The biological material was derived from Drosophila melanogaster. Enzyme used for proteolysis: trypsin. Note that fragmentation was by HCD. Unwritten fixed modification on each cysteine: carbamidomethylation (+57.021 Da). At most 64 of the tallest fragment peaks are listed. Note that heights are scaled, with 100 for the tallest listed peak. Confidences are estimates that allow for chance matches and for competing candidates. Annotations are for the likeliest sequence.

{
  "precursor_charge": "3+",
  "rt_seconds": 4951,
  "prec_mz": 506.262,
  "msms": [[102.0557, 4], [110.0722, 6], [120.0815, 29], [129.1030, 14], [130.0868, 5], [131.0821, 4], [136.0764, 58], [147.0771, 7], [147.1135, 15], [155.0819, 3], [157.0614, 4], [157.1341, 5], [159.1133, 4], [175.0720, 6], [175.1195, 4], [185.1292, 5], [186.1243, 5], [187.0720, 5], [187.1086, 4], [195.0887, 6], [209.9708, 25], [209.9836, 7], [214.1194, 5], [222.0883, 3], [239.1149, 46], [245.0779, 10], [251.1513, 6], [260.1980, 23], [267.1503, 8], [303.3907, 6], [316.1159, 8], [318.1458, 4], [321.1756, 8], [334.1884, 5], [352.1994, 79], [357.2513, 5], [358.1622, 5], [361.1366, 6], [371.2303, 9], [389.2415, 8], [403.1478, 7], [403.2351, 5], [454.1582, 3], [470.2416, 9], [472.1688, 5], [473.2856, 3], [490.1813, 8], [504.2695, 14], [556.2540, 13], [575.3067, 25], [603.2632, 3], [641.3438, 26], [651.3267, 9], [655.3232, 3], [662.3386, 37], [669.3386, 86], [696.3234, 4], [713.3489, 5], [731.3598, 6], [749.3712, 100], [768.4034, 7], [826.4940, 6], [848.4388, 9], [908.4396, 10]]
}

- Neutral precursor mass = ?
  (m/z − 1.00728) × 3 = 1515.764 Da.

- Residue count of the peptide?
  Peptide length = 14 residues.

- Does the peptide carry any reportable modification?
  Negative.

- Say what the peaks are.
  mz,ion
147.11,y1 +K
260.20,y2 +L
389.24,y3 +E
504.27,y4 +D
575.31,y5 +A
662.34,y6 +S
749.37,y7 +S
848.44,y8 +V
239.11,b2 +TH
352.20,b3 +L
669.34,b6 +PGY
768.40,b7 +V
129.10,y1-H2O
130.09,y1-NH3
371.23,y3-H2O
731.36,y7-H2O
334.19,b3-H2O
651.33,b6-H2O
641.34,a6
147.08,internal SS-CO
155.08,internal PG
157.06,internal SS-H2O
159.11,internal VS-CO
175.07,internal SS
187.07,internal AD
187.11,internal VS
245.08,internal DE
251.15,internal HL
316.12,internal ADE
318.15,internal PGY
358.16,internal DEL
361.14,internal SSAD
403.15,internal SADE
102.06,imm(E)
110.07,imm(H)
136.08,imm(Y)

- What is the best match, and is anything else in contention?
  THLPGYVSSADELK
Confidence: confident
Competing matches: nothing close